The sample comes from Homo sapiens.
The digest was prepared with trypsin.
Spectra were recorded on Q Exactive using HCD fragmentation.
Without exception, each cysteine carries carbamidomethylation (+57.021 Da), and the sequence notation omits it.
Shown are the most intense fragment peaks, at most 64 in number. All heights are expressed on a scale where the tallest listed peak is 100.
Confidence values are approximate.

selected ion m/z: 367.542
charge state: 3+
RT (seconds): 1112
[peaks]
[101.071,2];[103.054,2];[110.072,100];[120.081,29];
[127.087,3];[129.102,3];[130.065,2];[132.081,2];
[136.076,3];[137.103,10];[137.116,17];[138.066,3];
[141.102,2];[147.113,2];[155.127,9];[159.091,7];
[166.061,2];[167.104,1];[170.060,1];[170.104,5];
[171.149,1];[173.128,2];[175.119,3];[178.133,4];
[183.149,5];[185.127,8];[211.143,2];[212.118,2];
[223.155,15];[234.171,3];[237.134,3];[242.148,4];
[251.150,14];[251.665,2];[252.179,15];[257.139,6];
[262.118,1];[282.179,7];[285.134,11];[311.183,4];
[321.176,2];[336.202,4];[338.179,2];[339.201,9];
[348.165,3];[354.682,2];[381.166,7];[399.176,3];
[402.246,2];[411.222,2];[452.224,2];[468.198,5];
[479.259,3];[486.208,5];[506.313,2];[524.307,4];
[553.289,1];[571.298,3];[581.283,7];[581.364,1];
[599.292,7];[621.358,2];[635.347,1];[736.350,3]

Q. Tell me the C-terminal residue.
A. K (lysine).

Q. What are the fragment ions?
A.
| m/z | ion |
|---|---|
| 155.127 | y1 |
| 252.179 | y2 |
| 251.665 | y4 2+ |
| 285.134 | b2 |
| 399.176 | b3 |
| 486.208 | b4 |
| 599.292 | b5 |
| 736.350 | b6 |
| 137.116 | y1-H2O |
| 234.171 | y2-H2O |
| 381.166 | b3-H2O |
| 468.198 | b4-H2O |
| 581.283 | b5-H2O |
| 257.139 | a2 |
| 571.298 | a5 |
| 183.149 | int(IP-CO) |
| 211.143 | int(IP) |
| 223.155 | int(LH-CO) |
| 251.150 | int(LH) |
| 262.118 | int(FN) |
| 338.179 | int(SLH) |
| 452.224 | int(NSLH) |
| 110.072 | imm. H |
| 120.081 | imm. F |

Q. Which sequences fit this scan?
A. HFNSLHIPK(+8) (0.99)

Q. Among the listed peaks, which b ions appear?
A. b2, b3, b4, b5 and b6.

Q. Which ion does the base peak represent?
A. The ion imm. H gives the peak at m/z 110.072; it corresponds to the immonium ion of histidine.

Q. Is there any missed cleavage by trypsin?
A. No.

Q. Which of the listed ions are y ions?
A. y1, y2 and y4.